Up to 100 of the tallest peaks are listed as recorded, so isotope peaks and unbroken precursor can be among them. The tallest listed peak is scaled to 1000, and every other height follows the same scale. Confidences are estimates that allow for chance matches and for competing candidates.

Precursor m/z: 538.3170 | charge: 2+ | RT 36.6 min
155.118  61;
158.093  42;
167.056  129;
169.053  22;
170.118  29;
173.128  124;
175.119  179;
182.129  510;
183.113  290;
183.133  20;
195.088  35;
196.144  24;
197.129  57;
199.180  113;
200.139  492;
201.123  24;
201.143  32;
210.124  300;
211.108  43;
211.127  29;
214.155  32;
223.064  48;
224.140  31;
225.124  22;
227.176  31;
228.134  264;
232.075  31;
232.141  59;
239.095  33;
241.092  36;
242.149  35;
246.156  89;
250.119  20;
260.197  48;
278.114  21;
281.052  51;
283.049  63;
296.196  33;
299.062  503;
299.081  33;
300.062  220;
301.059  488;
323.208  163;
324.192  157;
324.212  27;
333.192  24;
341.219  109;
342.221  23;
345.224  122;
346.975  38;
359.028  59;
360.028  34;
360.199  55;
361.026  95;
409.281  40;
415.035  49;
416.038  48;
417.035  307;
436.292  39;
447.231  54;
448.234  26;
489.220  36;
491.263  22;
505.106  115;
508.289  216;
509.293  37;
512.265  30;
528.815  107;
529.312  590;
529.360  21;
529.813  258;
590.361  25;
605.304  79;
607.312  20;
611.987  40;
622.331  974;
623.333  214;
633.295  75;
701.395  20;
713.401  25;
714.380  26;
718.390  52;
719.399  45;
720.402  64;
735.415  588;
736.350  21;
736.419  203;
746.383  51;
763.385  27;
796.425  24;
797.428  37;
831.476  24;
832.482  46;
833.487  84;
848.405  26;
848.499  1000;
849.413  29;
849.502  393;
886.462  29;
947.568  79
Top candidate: QVLINYVAR (confidence 99%)
Mods: none
Explained intensity: 60%
Cleavages seen: 8 of 8
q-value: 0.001
Observed mass: 1074.619 Da
Residues the ladder does not order: none
Ion assignments:
158.093	y1-NH3
175.119	y1
199.180	int. LI-CO
200.139	a2
201.143	a2 13C
210.124	b2-H2O
211.108	b2-NH3
211.127	b2-H2O 13C
227.176	int. LI
228.134	b2
246.156	y2
250.119	int. NY-CO
278.114	int. NY
323.208	b3-H2O
324.192	b3-NH3
324.212	b3-H2O 13C
341.219	b3
342.221	b3 13C
345.224	y3
436.292	b4-H2O
491.263	y4-NH3
508.289	y4
509.293	y4 13C
529.312	prec-H2O++
529.813	prec-H2O++ 13C
605.304	y5-NH3
622.331	y5
623.333	y5 13C
713.401	b6-H2O
714.380	b6-NH3
718.390	y6-NH3
719.399	y6-NH3 13C
735.415	y6
736.419	y6 13C
831.476	y7-NH3
848.499	y7
849.502	y7 13C
947.568	y8

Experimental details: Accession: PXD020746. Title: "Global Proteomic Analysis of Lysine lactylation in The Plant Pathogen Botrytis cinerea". The sample: organism: Botrytis cinerea; strain: B05.10; material: mycelium; genotype: wild type; medium: YEPD; extract: anti-lactyllysine enriched tryptic peptides. Proteins were subjected to digestion with trypsin. Fragmentation was carried out by HCD, with Q Exactive HF as the instrument.